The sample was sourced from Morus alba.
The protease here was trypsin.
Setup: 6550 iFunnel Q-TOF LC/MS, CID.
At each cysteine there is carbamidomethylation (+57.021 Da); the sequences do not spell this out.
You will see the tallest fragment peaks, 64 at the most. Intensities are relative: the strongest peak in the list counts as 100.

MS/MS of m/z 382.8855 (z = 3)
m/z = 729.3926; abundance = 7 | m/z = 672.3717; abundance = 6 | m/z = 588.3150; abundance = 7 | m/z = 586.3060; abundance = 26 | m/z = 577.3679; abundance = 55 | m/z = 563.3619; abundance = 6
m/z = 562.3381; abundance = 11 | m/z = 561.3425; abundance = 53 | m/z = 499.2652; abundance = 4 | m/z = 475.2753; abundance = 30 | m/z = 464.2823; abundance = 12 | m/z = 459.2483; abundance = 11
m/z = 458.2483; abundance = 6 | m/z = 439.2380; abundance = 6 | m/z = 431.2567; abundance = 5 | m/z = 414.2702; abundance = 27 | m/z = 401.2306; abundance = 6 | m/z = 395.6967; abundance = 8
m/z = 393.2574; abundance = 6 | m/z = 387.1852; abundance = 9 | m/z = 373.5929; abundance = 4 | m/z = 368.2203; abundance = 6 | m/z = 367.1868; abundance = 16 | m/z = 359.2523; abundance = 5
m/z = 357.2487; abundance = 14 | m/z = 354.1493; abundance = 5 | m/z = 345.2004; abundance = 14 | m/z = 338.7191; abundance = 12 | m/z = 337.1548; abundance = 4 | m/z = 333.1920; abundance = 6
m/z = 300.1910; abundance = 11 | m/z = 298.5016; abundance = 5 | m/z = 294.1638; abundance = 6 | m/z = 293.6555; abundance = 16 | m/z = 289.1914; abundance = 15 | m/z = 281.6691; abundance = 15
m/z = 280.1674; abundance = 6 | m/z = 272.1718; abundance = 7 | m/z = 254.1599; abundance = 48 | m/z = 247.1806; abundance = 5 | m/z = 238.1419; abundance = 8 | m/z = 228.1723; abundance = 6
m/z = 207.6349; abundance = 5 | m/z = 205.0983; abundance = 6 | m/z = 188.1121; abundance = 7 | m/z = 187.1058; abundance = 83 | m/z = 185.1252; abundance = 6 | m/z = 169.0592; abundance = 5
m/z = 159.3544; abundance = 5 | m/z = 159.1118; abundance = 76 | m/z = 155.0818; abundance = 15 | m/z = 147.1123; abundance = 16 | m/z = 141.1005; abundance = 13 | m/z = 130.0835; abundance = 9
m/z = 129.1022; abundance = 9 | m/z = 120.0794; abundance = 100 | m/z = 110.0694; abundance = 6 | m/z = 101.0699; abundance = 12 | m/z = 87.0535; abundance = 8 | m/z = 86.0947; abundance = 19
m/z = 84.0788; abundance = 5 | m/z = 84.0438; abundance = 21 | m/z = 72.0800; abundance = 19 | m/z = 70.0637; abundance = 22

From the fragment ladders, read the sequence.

The precursor m/z of 382.8855 at charge 3+ translates to a neutral mass of 1145.635 Da.

y series, C-terminal end first, starting from the mass of water plus a proton (19.018):
y1 147.1123: +128.0945 = K
y3 357.2487: +210.1364 = perhaps L/I + P (order unknown)
y4 414.2702: +57.0215 = G
y5 561.3425: +147.0723 = F
Intact peptide (MH+) less the final y ion: 585.30 = a gap (residues unknown)

Start at 1.007 (a proton) and follow the b series from the N-terminus:
b2 254.1599: +253.1526 = perhaps P + R (order unknown)
b3 401.2306: +147.0707 = F
b4 458.2483: +57.0177 = G
b5 586.3060: +128.0577 = Q

Together the steps give {253.1526}FGQFG{210.1364}K, with each open stretch written as its mass.

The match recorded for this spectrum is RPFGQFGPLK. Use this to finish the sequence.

RP accounts for the 253.1526 gap (calc. 253.154).
PL accounts for the 210.1364 gap (calc. 210.137).
Calculated mass 1145.635 Da; observed 1145.635 Da.

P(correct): 0.99
Ion assignments: y1 = 147.1123, y3 = 357.2487, y4 = 414.2702, y4 2+ = 207.6349, y5 = 561.3425, y6 2+ = 345.2004, y8 3+ = 298.5016, b2 = 254.1599, b3 = 401.2306, b4 = 458.2483, b5 = 586.3060, b5 2+ = 293.6555, b6 2+ = 367.1868, b7 2+ = 395.6967, y1-H2O = 129.1022, y1-NH3 = 130.0835, y6-NH3 = 672.3717, y7-NH3 = 729.3926, b7-NH3 2+ = 387.1852, internal GP = 155.0818, Imm-P = 70.0637, Imm-Q-NH3 = 84.0438, Imm-L/I = 86.0947, Imm-Q = 101.0699, Imm-F = 120.0794